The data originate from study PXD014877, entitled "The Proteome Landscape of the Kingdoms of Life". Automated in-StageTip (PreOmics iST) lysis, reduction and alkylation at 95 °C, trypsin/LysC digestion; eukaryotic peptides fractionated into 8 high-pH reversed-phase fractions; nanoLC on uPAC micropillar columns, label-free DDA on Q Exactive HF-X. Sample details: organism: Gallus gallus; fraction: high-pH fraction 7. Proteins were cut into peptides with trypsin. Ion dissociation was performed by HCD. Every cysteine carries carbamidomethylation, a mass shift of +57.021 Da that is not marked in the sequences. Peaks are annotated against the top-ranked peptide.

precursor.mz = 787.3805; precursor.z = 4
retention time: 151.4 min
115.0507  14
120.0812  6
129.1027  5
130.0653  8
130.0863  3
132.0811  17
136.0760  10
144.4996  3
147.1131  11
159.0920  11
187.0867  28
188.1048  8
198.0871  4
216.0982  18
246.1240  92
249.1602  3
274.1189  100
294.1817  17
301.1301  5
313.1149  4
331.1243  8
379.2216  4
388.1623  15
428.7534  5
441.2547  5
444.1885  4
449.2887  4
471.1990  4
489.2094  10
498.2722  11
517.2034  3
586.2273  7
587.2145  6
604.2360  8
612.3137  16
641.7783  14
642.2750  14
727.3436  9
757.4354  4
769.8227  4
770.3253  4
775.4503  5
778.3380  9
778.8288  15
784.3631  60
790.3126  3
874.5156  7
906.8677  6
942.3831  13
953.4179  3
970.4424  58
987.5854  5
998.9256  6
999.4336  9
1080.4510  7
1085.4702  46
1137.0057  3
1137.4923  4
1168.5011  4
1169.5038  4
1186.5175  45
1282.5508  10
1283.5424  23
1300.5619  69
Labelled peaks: {"y1 +K": 147.1131, "y9+++": 388.1623, "y15++": 906.8677, "y16++ +A": 942.3831, "y17++ +I": 998.9256, "y18++ +Y": 1080.4510, "y19++ +L": 1137.0057, "y20++ +V": 1186.5175, "b4": 449.2887, "b7 +PQT": 775.4503, "b8 +V": 874.5156, "b9 +L": 987.5854, "y1-H2O": 129.1027, "y1-NH3": 130.0863, "b7-H2O": 757.4354, "b7-H2O++": 379.2216, "b8-H2O++": 428.7534, "F immonium": 120.0812, "Y immonium": 136.0760, "y17++ M+1": 999.4336}
Likeliest peptide: VHVLPQTVLYIADAETFSGHEECHEHK
Conf.: good, 90%
Other candidates: none found
Mods: only the fixed ones
Monoisotopic mass: 3145.4927 Da
Precursor mass error: +0.1 ppm
Explained intensity: 18%